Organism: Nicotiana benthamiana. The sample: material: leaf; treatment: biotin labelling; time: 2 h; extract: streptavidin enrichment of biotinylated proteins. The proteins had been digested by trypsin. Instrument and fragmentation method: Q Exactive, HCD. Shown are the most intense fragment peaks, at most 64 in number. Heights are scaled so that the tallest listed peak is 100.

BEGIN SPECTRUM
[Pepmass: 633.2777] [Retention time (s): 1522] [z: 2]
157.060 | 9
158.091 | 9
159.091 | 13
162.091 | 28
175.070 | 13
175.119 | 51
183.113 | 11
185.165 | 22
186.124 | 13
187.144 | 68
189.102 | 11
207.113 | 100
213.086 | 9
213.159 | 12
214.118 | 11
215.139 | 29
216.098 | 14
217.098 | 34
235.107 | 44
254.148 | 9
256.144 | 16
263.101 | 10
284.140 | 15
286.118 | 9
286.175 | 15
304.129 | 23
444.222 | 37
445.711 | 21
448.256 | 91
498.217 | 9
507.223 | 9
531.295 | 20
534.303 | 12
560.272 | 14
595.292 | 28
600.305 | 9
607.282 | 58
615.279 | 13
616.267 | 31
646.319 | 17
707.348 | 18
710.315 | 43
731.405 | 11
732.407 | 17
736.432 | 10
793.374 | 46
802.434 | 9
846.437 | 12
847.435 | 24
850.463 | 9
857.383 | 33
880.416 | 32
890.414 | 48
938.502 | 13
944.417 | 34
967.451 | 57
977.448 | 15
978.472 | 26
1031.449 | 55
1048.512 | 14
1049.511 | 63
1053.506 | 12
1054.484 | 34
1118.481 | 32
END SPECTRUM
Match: FSSSFDM[Oxidation]PGFK 99%
PTMs: oxidation on M7; Elemental formula: C58H80N12O18S; Precursor error: -2.0 ppm; Bond coverage: 7 of 10; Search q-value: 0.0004
Peak annotations: y4+ (448.26); y5+ +M[Oxidation] (595.29); y6+ +D (710.32); y7+ +F (857.38); y8+ +S (944.42); y9+ +S (1031.45); y10+ +S (1118.48); b2+ +FS (235.11); y5-CH4SO+ (531.30); y6-CH4SO+ (646.32); y8-CH4SO+ (880.42); y9-CH4SO+ (967.45); y9-H2O++ (507.22); y10-CH4SO+ (1054.48); b2-H2O+ (217.10); b3-H2O+ (304.13); a2+ (207.11)